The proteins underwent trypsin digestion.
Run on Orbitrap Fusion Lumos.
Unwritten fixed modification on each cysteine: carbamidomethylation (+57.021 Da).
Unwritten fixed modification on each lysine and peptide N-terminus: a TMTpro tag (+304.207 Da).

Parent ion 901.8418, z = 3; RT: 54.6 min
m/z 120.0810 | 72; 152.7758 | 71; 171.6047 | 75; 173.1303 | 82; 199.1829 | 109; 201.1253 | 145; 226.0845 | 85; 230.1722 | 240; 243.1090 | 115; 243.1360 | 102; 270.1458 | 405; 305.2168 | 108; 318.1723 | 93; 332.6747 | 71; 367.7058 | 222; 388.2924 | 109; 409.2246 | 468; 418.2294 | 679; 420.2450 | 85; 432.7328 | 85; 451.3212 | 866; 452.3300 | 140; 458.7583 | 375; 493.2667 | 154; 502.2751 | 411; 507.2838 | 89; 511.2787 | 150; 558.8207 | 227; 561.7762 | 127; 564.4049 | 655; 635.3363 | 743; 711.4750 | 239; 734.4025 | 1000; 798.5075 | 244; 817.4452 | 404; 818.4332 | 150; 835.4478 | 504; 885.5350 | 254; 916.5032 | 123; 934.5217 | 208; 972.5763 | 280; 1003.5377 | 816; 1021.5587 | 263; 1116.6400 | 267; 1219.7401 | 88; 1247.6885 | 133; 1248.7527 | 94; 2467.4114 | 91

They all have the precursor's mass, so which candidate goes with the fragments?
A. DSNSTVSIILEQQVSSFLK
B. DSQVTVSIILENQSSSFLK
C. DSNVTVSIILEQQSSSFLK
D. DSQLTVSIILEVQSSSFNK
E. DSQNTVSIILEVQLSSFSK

DSQVTVSIILENQSSSFLK (B). b and y ions with a match: 6 for A, 12 for B, 7 for C, 3 for D and 4 for E.

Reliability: 99%
Ion assignments:
120.0810,immonium F
173.1303,internal VT-CO
201.1253,internal VT
243.1090,internal NQ
243.1360,internal LE
305.2168,tag ion
420.2450,b1
451.3212,y1
564.4049,y2
635.3363,b3
711.4750,y3
734.4025,b4
798.5075,y4
817.4452,b5-H2O
818.4332,b5-NH3
835.4478,b5
885.5350,y5
916.5032,b6-H2O
934.5217,b6
972.5763,y6
1003.5377,b7-H2O
1021.5587,b7
1116.6400,b8-H2O